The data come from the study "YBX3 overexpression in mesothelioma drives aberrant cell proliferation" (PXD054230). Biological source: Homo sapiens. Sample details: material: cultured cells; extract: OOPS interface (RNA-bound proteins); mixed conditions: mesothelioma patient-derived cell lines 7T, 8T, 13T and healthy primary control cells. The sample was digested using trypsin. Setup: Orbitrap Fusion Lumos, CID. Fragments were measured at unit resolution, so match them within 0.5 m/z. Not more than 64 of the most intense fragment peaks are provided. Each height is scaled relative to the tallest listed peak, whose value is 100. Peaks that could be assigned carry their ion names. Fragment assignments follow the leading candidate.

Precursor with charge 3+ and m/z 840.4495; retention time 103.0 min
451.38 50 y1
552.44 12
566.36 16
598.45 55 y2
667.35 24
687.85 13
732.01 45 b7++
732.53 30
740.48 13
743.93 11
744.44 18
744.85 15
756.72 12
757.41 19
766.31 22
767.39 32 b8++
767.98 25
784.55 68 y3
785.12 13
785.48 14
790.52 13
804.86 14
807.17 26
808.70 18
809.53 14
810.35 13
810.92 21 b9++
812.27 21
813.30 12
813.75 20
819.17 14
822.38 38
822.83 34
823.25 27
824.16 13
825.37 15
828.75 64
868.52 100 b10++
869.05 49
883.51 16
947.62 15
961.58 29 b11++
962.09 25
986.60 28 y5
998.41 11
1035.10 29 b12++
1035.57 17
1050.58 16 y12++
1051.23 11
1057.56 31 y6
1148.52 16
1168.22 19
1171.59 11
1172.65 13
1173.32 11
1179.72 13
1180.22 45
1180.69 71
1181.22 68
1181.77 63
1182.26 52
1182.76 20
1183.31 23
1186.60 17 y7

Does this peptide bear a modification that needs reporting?
Yes, it bears a TMTpro tag on the N-terminus, a TMTpro tag on K2 and a TMTpro tag on K13.

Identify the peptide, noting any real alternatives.
[+304.2071]-DK[+304.2071]GNFYEASDWFK[+304.2071], probability 99%